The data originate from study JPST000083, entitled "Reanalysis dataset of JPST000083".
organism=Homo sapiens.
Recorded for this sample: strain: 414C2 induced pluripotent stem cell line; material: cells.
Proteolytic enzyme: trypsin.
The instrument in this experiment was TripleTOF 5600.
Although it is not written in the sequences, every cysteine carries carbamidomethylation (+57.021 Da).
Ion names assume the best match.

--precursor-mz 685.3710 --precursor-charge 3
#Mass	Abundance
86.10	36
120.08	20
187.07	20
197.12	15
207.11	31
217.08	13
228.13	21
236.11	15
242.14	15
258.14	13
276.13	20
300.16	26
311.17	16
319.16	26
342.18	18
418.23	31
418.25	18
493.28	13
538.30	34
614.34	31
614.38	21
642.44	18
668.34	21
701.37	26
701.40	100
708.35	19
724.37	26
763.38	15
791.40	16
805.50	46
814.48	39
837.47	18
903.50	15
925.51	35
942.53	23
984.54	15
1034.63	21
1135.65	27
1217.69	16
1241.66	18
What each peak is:
y3 +GDK: 319.16
y4 +V: 418.23
y6 +PV: 614.34
y7 +S: 701.40
y8 +I: 814.48
y9 +Q: 942.53
b3 +EGL: 300.16
b7: 724.37
b8 +I: 837.47
b9 +F: 984.54
y9-17: 925.51
internal NNI: 342.18
internal PVNNI: 538.30
immonium L/I: 86.10
Shortlist:
1) EGLPVNNIFQQISPVVGDK | 0.90
Modifications: none
Calculated mass: 2053.0844 Da
Precursor error: +3.3 ppm
Matched intensity: 47%
Backbone bonds with an ion: 10 of 18
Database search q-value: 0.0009
Taxon: Homo sapiens
Measured neutral mass: 2053.091 Da
Order taken from the database: E1-L3, P4-N7, P14-V15, G17-K19